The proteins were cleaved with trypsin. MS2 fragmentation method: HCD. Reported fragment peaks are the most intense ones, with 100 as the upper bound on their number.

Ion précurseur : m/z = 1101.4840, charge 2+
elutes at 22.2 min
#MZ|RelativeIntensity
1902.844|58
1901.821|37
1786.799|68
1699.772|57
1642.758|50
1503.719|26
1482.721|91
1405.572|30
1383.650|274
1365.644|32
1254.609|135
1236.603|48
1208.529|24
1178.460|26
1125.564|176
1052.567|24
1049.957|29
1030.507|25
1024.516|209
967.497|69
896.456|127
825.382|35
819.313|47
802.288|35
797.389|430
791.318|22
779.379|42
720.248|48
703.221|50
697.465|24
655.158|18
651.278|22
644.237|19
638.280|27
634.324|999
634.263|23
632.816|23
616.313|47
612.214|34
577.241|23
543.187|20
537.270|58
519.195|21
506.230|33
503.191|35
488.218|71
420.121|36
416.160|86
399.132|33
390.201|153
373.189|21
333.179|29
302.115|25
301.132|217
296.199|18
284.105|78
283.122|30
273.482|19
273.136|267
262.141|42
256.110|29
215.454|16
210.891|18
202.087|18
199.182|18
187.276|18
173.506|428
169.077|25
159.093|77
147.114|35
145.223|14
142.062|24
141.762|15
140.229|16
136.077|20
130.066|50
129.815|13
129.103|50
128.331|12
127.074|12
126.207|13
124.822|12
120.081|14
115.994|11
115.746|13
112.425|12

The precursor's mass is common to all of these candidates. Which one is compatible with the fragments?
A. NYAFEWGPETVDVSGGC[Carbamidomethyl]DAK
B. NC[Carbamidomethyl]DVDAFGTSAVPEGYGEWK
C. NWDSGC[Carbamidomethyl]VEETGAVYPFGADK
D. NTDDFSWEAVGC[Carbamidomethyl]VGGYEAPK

NWDSGC[Carbamidomethyl]VEETGAVYPFGADK, labeled C.

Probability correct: 99%
Peak annotations: imm F (120.081) | y1-H2O (129.103) | imm Y (136.077) | y1 (147.114) | imm W (159.093) | y2 (262.141) | a2 (273.136) | b2-H2O (283.122) | b2-NH3 (284.105) | b2 (301.132) | int. WD (302.115) | y3 (333.179) | int. PFGA (373.189) | y4 (390.201) | b3-NH3 (399.132) | b3 (416.160) | int. DSGC[Carbamidomethyl] (420.121) | int. PFGAD (488.218) | b4 (503.191) | y5 (537.270) | b5-NH3 (543.187) | y6-H2O (616.313) | y6 (634.324) | b6-NH3 (703.221) | b6 (720.248) | y7-H2O (779.379) | a7 (791.318) | y7 (797.389) | b7-NH3 (802.288) | b7 (819.313) | y8 (896.456) | y9 (967.497) | y10 (1024.516) | y11 (1125.564) | b10 (1178.460) | y12-H2O (1236.603) | y12 (1254.609) | y13-H2O (1365.644) | y13 (1383.650) | b13 (1405.572) | y14 (1482.721) | y15 (1642.758) | y16 (1699.772) | y17 (1786.799) | y18 (1901.821)